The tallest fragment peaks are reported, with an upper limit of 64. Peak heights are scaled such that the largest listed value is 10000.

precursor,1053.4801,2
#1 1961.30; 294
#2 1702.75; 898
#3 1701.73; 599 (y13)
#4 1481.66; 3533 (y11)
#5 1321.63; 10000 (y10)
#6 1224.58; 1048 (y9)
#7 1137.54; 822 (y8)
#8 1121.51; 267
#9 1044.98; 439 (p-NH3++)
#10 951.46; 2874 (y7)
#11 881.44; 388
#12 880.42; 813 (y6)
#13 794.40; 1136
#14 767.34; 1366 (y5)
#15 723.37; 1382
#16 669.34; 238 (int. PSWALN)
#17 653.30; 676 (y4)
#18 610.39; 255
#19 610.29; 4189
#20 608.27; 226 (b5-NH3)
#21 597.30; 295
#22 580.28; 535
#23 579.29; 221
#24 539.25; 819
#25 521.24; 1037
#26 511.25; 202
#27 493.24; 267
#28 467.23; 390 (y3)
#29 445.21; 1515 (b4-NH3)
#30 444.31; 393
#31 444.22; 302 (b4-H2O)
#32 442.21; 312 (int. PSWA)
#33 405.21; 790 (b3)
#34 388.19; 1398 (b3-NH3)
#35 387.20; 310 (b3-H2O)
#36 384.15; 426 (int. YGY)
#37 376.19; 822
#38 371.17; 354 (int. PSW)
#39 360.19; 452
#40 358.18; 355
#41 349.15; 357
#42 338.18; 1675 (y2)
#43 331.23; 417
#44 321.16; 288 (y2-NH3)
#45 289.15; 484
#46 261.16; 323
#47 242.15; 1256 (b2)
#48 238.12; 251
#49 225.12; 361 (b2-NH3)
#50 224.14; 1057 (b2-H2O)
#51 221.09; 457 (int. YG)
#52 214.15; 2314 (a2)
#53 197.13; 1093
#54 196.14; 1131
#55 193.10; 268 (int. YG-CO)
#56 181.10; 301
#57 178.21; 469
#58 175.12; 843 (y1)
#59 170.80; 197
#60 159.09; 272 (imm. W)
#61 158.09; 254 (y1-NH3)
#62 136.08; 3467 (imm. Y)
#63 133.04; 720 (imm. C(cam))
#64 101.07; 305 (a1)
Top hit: QLYGYC[+57.0215]PSWALNWEYR
Match confidence: firm
Mods: carbamidomethylation on C6
Chemical formula: C99H132N24O26S
Mass error: -0.4 ppm
Intensity explained: 69%
Cleavages seen: 13 of 15
Measured neutral mass: 2104.946 Da
Order not fixed by the main ion series: Q1-L2, G4-Y5

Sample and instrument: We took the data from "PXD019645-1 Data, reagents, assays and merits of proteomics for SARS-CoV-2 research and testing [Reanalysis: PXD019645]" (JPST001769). Proteolysis: trypsin. Measurements were performed with Orbitrap Fusion Lumos as the instrument.